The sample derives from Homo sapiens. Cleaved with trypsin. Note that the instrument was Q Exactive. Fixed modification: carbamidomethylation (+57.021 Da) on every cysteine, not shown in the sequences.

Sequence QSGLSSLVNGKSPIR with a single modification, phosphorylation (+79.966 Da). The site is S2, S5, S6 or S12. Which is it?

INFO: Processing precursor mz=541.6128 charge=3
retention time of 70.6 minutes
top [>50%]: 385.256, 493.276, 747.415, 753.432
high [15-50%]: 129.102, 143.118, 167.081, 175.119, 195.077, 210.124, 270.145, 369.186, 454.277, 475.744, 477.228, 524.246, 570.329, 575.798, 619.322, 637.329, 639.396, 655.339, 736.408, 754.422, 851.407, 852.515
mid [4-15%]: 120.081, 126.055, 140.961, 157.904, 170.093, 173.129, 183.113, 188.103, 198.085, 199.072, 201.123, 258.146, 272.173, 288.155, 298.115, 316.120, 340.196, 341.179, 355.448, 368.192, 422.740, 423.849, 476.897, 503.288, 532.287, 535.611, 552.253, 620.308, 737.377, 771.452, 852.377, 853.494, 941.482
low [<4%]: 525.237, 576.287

The signal assigned to y6^2 at 369.186, y8^2 at 475.744 and y7 at 851.407 is compatible with S12 and not with S6. S12 fits y6^2 at 369.186, y8^2 at 475.744 and y7 at 851.407; the alternative, S5, fails to. y6^2 at 369.186, y8^2 at 475.744 and y7 at 851.407 will fit S12 but will not fit S2. It is on S12, making the peptide QSGLSSLVNGKS(+79.97)PIR.

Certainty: almost certain
Annotation: 175.12: y1, 385.26: y3, 552.25: y4, 737.38: y6, 369.19: y6^2, 851.41: y7, 475.74: y8^2, 532.29: y9^2, 575.80: y10^2, 619.32: y11^2, 454.28: y4-H3PO4, 639.40: y6-H3PO4, 753.43: y7-H3PO4, 852.52: y8-H3PO4, 570.33: y11-H3PO4^2, 198.09: b2-H2O, 199.07: b2-NH3, 368.19: b4-H2O, 655.34: b7-H2O, 754.42: b8-H2O, 188.10: a2, 535.61: parent-H2O^3, 173.13: LS-CO internal, 183.11: LS-H2O internal, 201.12: LS internal, 258.15: SGL internal, 270.15: LSS-H2O internal, 288.16: LSS internal